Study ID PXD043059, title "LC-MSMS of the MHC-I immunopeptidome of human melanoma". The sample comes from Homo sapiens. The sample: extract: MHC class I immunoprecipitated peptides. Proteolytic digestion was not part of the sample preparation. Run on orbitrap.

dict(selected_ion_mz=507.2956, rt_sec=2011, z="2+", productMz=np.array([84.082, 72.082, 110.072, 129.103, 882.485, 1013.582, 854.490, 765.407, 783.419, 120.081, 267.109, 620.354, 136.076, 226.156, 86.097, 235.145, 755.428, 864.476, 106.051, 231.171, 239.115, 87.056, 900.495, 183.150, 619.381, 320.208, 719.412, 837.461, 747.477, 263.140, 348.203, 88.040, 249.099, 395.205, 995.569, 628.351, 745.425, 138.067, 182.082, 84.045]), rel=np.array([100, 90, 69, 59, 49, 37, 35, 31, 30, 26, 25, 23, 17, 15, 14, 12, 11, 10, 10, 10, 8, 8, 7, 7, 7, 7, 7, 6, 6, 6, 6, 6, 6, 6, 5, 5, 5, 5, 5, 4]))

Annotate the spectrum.
  72.082 V immonium
  84.045 E-H2O immonium
  84.082 K-NH3 immonium
  86.097 L/I immonium
  110.072 H immonium
  136.076 Y immonium
  226.156 internal KP
  231.171 y2
  235.145 internal YV-CO
  239.115 a2
  249.099 b2-H2O
  263.140 internal YV
  267.109 b2
  395.205 b3
  619.381 y5
  620.354 b5
  747.477 y6
  765.407 b6-H2O
  783.419 b6
  854.490 a7
  864.476 b7-H2O
  882.485 b7
  1013.582 precursor

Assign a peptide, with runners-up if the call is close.
* HEKPKYVL 99%